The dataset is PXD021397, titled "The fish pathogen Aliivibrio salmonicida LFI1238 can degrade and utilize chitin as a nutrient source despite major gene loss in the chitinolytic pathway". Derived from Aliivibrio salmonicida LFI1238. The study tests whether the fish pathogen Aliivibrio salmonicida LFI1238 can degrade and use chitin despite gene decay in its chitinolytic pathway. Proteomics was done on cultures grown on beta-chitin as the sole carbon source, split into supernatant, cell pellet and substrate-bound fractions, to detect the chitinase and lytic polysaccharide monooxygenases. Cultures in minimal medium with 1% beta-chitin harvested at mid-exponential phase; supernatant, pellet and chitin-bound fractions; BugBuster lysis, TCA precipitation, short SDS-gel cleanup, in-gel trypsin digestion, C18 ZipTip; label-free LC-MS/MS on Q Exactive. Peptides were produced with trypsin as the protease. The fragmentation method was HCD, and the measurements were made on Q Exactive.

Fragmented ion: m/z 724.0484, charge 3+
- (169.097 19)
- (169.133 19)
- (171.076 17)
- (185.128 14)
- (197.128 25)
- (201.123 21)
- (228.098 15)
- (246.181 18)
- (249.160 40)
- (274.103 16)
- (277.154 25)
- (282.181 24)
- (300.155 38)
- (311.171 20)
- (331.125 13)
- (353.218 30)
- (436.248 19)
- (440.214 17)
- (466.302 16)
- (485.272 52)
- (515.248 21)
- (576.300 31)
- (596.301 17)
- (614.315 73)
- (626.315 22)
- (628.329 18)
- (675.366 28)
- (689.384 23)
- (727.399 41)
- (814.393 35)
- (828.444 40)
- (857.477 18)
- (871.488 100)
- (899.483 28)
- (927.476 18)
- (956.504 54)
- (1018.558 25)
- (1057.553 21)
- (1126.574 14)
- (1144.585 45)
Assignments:
y5 485.272
y6 +E 614.315
y7 +L 727.399
y8 +T 828.444
y9 +A 899.483
y10 +G 956.504
y11 +T 1057.553
y12 +S 1144.585
b6 515.248
b7 +I 628.329
b9 +AD 814.393
b10 +L 927.476
y6-18 596.301
y12-18 1126.574
b4-18 311.171
internal-AI 185.128
internal-LS 201.123
internal-SDA 274.103
internal-DAI 300.155
Candidate peptides: {"AGLSDAIADLVSTGATLEAN(-17.03)GLK": 0.70}
Measured neutral mass: 2169.123 Da